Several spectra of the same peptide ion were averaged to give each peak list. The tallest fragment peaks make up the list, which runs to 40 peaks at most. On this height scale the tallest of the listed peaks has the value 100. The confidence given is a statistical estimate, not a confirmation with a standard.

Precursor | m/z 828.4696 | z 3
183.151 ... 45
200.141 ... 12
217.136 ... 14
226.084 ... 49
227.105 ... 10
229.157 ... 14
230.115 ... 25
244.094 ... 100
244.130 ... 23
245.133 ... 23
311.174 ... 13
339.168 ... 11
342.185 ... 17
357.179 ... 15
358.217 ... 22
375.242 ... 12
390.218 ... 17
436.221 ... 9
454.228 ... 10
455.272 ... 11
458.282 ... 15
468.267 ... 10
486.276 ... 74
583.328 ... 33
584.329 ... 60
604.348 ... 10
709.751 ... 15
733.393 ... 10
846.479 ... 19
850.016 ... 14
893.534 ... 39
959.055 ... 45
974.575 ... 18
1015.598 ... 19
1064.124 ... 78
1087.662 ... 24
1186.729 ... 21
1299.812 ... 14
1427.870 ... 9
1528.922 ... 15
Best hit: ENLPLMSGLTQLVLKLETLGWK, probability 99%
Chemical formula: C114H191N27O32S; Explained intensity: 73%
Labelled peaks: 217.136 (internal LM-CO); 226.084 (b(2)-H2O); 230.115 (internal TQ); 244.094 (b(2)); 245.133 (internal LM); 339.168 (b(3)-H2O); 342.185 (internal PLM); 357.179 (b(3)); 390.218 (y(3)); 436.221 (b(4)-H2O); 454.228 (b(4)); 455.272 (internal LPLM); 486.276 (y(4)-NH3); 604.348 (y(5)); 709.751 (y(19)^3); 733.393 (y(6)); 846.479 (y(7)); 850.016 (y(15)^2); 893.534 (y(16)^2); 959.055 (y(17)^2); 974.575 (y(8)); 1015.598 (y(18)^2); 1064.124 (y(19)^2); 1087.662 (y(9)); 1186.729 (y(10)); 1299.812 (y(11)); 1427.870 (y(12)); 1528.922 (y(13))

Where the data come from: Organism(s): Escherichia coli. Ion dissociation was performed by HCD.